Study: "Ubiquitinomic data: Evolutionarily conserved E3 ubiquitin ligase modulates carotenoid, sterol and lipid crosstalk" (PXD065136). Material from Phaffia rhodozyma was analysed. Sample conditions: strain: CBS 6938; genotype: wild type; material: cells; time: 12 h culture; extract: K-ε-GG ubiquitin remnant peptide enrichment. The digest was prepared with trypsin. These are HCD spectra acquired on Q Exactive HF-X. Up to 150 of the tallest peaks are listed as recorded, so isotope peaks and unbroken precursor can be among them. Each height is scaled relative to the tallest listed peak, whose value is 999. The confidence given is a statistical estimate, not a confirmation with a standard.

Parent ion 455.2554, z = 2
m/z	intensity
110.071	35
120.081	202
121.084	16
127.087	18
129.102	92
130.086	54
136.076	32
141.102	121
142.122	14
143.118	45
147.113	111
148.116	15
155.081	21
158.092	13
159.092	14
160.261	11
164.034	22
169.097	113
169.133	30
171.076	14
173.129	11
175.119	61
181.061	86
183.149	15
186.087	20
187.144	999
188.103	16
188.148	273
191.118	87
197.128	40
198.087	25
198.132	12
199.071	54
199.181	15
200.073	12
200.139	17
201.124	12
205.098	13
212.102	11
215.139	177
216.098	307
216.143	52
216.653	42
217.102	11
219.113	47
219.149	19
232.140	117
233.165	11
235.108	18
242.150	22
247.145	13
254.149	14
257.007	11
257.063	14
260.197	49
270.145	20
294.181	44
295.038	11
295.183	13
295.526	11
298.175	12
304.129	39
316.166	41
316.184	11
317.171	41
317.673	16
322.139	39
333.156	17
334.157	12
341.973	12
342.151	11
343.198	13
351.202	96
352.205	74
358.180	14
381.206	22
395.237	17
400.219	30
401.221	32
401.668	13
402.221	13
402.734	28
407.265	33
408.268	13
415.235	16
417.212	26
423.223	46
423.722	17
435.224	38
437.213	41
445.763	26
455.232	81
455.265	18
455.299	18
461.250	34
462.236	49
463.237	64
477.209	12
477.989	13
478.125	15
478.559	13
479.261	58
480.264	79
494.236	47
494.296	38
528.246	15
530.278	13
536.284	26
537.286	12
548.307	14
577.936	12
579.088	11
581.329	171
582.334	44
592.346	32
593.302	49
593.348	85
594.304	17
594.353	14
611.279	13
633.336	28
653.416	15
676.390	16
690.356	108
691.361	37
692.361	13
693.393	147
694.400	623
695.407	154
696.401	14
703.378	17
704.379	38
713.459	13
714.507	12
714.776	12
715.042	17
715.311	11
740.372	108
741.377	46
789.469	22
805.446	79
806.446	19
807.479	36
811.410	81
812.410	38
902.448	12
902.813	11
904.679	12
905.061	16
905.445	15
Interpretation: SQISSFLK
Reliability: very strong
Modified residues: none
Elemental formula: C41H68N10O13
Calculated monoisotopic mass: 908.4967 Da
Precursor mass error: -0.5 ppm
Backbone bonds with an ion: 6 of 7
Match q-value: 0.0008
Protein's organism: Phaffia rhodozyma
Measured neutral mass: 908.496 Da
Assignments:
  216.098 b2
  120.081 imm. F
  581.329 y5
  147.113 y1
  129.102 y1-H2O
  805.446 y7-NH3
  130.086 y1-NH3
  199.071 b2-NH3
  260.197 y2
  582.334 y5 M+1
  304.129 internal SSF-H2O
  322.139 internal SSF
  494.296 y4
  435.224 internal ISSF
  407.265 y3
  402.734 y7-H2O^2
  198.087 b2-H2O
  806.446 y7-NH3 M+1
  188.103 a2
  121.084 imm. F M+1
  148.116 y1 M+1
  408.268 y3 M+1
  200.073 b2-NH3 M+1
  217.102 b2 M+1
Probable second peptide in the scan: TLTIQGFK [z=2] - b2 215.139, y2 294.181, b3 316.184, y3 351.202, y4 479.261, y5 592.346, y6 693.393